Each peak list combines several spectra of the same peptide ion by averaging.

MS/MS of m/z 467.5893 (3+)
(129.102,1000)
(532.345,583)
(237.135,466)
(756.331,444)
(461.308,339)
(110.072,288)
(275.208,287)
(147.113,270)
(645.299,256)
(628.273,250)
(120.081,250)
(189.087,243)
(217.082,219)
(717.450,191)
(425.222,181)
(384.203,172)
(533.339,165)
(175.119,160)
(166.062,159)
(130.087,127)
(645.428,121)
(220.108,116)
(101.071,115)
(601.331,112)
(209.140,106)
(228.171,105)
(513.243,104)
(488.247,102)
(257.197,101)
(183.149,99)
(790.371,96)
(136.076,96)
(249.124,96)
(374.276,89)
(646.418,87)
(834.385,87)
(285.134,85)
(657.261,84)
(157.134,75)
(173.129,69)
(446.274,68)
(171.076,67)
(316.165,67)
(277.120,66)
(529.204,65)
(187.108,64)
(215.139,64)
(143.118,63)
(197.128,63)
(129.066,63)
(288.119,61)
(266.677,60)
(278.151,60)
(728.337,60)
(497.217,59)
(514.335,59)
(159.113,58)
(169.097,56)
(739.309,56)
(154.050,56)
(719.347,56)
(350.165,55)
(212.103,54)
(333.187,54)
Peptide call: VHFEDQLASVKK
Posterior probability: 0.99
PTMs: none
Formula: C63H101N17O19
Calculated mass: 1399.7460 Da
Matched intensity: 65%
Bond coverage: 10 of 11
Protein match: Isocitrate lyase (aceA, P0A9G6)
Location: 183-194
Order not shown by the fragments: V1-H2
What each peak is:
101.071: Imm-Q
110.072: Imm-H
120.081: Imm-F
129.102: y1-H2O
130.087: y1-NH3
147.113: y1
159.113: int(SV-CO)
169.097: int(SV-H2O)
187.108: int(SV)
209.140: a2
228.171: int(VK)
237.135: b2
249.124: int(FE-CO)
257.197: y2-H2O
266.677: y5++
275.208: y2
277.120: int(FE)
285.134: int(HF)
374.276: y3
384.203: b3
461.308: y4
513.243: b4
514.335: y5-H2O
529.204: int(HFED)
532.345: y5
533.339: y5 isotope
628.273: b5
645.428: y6
728.337: a6
739.309: b6-NH3
756.331: b6

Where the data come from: The sample is from Escherichia coli. Which fragmentation method? HCD.